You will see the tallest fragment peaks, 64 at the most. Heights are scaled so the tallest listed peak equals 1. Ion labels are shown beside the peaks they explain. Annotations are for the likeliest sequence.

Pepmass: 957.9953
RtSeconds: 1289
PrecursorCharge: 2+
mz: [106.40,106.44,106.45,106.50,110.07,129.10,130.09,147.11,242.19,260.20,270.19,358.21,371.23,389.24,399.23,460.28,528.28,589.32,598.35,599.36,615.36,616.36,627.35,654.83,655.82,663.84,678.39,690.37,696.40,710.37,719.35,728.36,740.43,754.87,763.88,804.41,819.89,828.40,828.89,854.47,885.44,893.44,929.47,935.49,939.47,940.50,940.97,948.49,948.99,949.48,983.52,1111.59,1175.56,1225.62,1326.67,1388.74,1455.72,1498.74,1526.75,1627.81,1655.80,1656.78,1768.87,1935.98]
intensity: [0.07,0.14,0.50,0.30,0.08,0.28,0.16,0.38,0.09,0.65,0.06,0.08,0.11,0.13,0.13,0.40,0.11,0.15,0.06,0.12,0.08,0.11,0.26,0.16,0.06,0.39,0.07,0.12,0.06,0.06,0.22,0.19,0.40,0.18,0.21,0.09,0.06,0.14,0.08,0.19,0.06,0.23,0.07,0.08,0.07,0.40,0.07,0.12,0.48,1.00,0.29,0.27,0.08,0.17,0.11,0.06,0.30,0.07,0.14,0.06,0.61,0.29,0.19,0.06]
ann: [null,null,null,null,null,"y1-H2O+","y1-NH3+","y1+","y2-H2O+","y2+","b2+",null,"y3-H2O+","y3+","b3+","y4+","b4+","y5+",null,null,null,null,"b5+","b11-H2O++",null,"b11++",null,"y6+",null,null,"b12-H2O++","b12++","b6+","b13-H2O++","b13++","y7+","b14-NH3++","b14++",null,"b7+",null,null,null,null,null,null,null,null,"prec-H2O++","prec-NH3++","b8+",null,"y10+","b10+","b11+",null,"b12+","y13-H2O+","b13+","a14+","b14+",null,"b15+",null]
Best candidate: RLEEVLNEQNTEAEIK (prob. 0.99)
Modified residues: none; Chemical formula: C80H135N23O31; Calculated monoisotopic mass: 1913.9694 Da; Precursor mass error: +3.5 ppm; Share of listed intensity explained: 71%; Bond coverage: 14 of 15; Source protein: DNA polymerase, beta-like region (MMP1230, Q6LXW6); Observed mass: 1913.976 Da; Order not fixed by the main ion series: R1-L2

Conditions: Species listed for the study: Nitratidesulfovibrio vulgaris str. Hildenborough and Methanococcus maripaludis S2. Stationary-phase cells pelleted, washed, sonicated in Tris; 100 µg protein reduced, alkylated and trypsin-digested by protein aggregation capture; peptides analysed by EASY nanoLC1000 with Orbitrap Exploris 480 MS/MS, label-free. Recorded for this sample: treatment: monoculture; material: whole cells; medium: CCMA medium, anaerobic, 37 °C; time: stationary phase. The peptides result from digestion with trypsin. MS instrument: Orbitrap Exploris 480 | fragmentation: HCD.